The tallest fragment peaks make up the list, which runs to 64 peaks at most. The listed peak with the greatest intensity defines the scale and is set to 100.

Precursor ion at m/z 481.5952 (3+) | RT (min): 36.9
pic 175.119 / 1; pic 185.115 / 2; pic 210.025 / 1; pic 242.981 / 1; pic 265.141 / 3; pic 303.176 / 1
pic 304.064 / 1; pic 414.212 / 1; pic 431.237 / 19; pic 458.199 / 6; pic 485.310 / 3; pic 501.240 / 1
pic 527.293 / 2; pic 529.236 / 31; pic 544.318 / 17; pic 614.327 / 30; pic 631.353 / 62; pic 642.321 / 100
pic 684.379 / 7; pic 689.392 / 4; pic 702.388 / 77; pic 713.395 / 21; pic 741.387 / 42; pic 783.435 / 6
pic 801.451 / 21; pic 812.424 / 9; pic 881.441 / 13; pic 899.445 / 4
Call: DRGEALVASLQQR - 0.99
Molecular formula: C59H103N21O21 | Calculated monoisotopic mass: 1441.7637 Da | Species: Clavibacter nebraskensis | Measured neutral mass: 1441.764 Da | Order not shown by the fragments: D1-E4
Explained peaks:
* 642.321 = b6
* 702.388 = y6
* 631.353 = y5
* 741.387 = b7
* 529.236 = b5
* 614.327 = y5-NH3
* 801.451 = y7
* 713.395 = a7
* 431.237 = y3
* 544.318 = y4
* 881.441 = b9-H2O
* 812.424 = b8
* 684.379 = y6-H2O
* 458.199 = b4
* 527.293 = y4-NH3
* 501.240 = a5
* 175.119 = y1
* 303.176 = y2
* 414.212 = y3-NH3

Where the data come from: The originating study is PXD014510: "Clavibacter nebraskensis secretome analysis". The sample comes from Clavibacter nebraskensis NCPPB 2581. Sample details: material: bacterial secretome; strain: DOAB232 (weakly aggressive); medium: tomato xylem sap (non-host). Digestion of the proteins employed trypsin. Note that the instrument was Q Exactive.